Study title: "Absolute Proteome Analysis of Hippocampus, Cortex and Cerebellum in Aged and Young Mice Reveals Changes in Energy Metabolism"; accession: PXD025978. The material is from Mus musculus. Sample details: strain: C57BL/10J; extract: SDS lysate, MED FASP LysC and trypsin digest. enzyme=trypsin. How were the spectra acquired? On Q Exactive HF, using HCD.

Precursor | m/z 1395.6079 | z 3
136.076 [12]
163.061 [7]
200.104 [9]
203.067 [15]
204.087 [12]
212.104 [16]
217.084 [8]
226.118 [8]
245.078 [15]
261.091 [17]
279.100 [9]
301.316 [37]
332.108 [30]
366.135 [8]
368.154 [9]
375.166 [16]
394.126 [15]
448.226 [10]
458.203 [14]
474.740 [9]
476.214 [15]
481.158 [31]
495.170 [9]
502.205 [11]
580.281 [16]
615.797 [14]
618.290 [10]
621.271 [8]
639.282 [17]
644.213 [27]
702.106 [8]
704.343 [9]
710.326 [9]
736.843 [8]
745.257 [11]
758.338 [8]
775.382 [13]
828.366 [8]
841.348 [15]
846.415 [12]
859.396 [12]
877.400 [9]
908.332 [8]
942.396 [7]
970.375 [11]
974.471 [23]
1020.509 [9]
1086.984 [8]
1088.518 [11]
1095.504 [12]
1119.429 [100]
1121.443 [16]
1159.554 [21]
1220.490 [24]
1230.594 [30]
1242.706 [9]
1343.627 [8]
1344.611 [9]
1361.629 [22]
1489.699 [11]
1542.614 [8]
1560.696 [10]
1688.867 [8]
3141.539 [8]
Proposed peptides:
  NPHVQQAAQNAAMGAAQGAMNQPQTQYSATPNYTYSN[Deamidated]EM, very strong
Mods: deamidation on N37; Monoisotopic mass: 4183.8058 Da; Error: -0.9 ppm; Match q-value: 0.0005; Protein: Secretory carrier-associated membrane protein 5 (Scamp5, Q9JKD3); Organism: Mus musculus; Residues whose order the peaks leave open: N1-P2, H3-V4, G14-A15, A16-Q22, P23-A29, P31-N32, E38-M39
Fragment ions:
279.100	y2
394.126	y3
481.158	y4
644.213	y5
745.257	y6
908.332	y7
1119.429	y9
1220.490	y10
212.104	b2
448.226	b4
704.343	b6
775.382	b7
846.415	b8
974.471	b9
1088.518	b10
1159.554	b11
580.281	b11^2+
1230.594	b12
615.797	b12^2+
1361.629	b13
1489.699	b15
1095.504	b22^2+
261.091	y2-18
1343.627	b13-18
1344.611	b13-17
736.843	b15-17^2+
1086.984	b22-17^2+
200.104	int. QA
203.067	int. SN[Deamidated]
226.118	int. QP
245.078	int. N[Deamidated]E
332.108	int. SN[Deamidated]E
375.166	int. PNY
476.214	int. TPNY
495.170	int. YSN[Deamidated]E
618.290	int. PQTQY
136.076	imm Y